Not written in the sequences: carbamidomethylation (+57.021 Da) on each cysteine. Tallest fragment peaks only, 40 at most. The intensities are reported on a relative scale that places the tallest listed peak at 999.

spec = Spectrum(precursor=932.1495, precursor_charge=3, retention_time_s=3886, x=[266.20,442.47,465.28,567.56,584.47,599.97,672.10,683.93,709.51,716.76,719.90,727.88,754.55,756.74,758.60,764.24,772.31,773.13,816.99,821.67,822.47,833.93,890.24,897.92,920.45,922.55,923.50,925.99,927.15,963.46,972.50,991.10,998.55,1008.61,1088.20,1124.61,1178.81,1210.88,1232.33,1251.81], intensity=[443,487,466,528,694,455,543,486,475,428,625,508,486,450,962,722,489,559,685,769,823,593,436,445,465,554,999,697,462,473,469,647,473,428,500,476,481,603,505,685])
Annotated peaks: b_13^2 (772.31) | y_21^3 (821.67) | y_14^2 (833.93) | y_16^2 (963.46) | b_21^2 (1210.88) | y_11 (1251.81)
Proposed peptide: FGKRPLNGEETQWGLEHLVLDEAR (prob. 60%); alternatively none of these (prob. 40%)
Precursor neutral mass: 2793.427 Da

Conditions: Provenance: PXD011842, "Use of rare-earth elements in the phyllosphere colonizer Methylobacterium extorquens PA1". The sample originates from Methylorubrum extorquens PA1. Experimental condition: strain: PA1; material: bacterial cells; setting: in planta (Arabidopsis thaliana phyllosphere). Digestion of the proteins employed trypsin. The spectra come from Orbitrap Fusion, and fragmentation was by HCD. Fragment masses are of low resolution, good to about 0.5 m/z.